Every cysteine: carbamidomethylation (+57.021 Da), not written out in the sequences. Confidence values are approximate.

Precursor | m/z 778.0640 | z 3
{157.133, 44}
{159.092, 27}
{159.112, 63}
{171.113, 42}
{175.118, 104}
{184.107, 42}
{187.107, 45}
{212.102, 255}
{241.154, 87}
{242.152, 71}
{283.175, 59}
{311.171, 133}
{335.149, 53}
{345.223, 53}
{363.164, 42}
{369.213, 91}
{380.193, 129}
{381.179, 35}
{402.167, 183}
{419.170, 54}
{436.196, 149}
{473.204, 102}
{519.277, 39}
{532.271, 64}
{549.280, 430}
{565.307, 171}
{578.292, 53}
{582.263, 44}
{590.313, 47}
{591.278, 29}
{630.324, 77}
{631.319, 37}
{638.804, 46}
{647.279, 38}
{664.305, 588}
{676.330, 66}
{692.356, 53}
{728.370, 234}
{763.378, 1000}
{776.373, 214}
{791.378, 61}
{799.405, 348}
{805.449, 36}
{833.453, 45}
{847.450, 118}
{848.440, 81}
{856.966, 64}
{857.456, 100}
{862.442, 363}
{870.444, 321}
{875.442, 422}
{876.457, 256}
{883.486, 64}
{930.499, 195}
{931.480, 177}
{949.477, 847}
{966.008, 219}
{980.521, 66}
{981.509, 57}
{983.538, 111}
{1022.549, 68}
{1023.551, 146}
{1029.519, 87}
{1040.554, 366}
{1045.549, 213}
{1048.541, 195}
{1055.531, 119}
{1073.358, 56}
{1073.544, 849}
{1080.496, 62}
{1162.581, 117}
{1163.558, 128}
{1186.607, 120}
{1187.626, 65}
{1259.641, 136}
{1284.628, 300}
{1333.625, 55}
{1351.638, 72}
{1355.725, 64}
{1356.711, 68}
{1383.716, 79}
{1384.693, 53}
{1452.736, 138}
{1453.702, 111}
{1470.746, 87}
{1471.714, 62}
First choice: no peptide assigned
Measured neutral mass: 2331.170 Da

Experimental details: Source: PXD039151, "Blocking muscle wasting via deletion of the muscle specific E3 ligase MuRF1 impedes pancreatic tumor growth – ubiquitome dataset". The sample under study is from Mus musculus. Protein cleavage by trypsin. Measured on Orbitrap Fusion Lumos (HCD).